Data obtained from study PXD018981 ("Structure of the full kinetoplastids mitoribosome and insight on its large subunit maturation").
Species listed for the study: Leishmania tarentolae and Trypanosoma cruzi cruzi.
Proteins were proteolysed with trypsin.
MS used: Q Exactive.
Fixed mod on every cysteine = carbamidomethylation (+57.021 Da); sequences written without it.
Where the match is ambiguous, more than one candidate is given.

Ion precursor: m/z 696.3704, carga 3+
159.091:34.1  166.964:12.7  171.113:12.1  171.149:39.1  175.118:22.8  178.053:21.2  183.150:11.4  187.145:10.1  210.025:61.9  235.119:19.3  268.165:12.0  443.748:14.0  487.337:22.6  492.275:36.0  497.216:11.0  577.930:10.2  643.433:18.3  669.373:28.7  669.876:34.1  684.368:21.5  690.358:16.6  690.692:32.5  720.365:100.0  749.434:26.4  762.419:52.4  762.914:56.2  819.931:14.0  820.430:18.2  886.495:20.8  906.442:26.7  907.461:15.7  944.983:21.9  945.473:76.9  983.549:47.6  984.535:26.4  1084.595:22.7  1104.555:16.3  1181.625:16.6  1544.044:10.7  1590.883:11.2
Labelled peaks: 175.118 -> y1 | 487.337 -> y4 | 749.434 -> y6 | 886.495 -> y7 | 443.748 -> y7 2+ | 983.549 -> y8 | 492.275 -> y8 2+ | 1084.595 -> y9 | 1181.625 -> y10 | 684.368 -> y11 2+ | 720.365 -> b6 | 906.442 -> b7 | 1104.555 -> b9 | 907.461 -> y15-H2O 2+ | 690.358 -> prec-H2O 3+ | 690.692 -> prec-NH3 3+ | 235.119 -> int PH | 497.216 -> int PHFD | 159.091 -> immonium W
Assignment: RVVSYDWPTPHFDALKR, 90%
Mods: none
Monoisotopic mass: 2086.0748 Da
Matched intensity: 48%
Backbone bonds with an ion: 8 of 16
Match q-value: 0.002
Order taken from the database: R1-D6, F12-D13, A14-K16